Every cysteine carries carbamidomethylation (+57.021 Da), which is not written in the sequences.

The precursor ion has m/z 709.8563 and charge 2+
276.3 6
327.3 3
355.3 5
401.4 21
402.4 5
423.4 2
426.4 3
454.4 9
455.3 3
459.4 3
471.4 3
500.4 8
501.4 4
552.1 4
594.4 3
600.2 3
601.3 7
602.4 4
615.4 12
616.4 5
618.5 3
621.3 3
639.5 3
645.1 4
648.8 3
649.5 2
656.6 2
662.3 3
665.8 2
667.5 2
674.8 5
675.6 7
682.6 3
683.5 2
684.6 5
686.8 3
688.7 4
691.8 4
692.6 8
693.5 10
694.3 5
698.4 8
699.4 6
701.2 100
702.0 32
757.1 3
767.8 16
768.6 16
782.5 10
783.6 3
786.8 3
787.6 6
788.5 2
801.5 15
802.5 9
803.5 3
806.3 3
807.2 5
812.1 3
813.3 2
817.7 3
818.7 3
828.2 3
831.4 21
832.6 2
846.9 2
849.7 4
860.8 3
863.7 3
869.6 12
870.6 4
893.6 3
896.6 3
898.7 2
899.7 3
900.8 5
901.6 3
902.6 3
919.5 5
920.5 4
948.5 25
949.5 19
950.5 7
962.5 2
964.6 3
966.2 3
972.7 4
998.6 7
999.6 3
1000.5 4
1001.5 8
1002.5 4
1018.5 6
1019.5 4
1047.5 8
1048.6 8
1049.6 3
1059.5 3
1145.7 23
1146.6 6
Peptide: QGSVVFWDVPER 99%
Theoretical neutral mass: 1417.6990 Da
Error: -0.7 ppm
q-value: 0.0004
Order taken from the database: Q1-V4, P10-R12
Peak annotations: 355.3 [b4-NH3]; 401.4 [y3]; 402.4 [y3 isotope]; 454.4 [b5-NH3]; 455.3 [b5-NH3 isotope]; 471.4 [b5]; 500.4 [y4]; 615.4 [y5]; 616.4 [y5 isotope]; 618.5 [b6]; 701.2 [prec-H2O++]; 787.6 [b7-NH3]; 788.5 [b7-NH3 isotope]; 801.5 [y6]; 802.5 [y6 isotope]; 902.6 [b8-NH3]; 919.5 [b8]; 948.5 [y7]; 949.5 [y7 isotope]; 1001.5 [b9-NH3]; 1002.5 [b9-NH3 isotope]; 1047.5 [y8]

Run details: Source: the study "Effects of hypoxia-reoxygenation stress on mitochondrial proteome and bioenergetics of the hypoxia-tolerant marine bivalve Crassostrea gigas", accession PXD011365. Sample: Magallana gigas. Recorded for this sample: material: gill mitochondria; extract: phosphoprotein-enriched mitochondrial proteins. For digestion, trypsin was used. The fragment scans are low resolution (about ±0.5 m/z).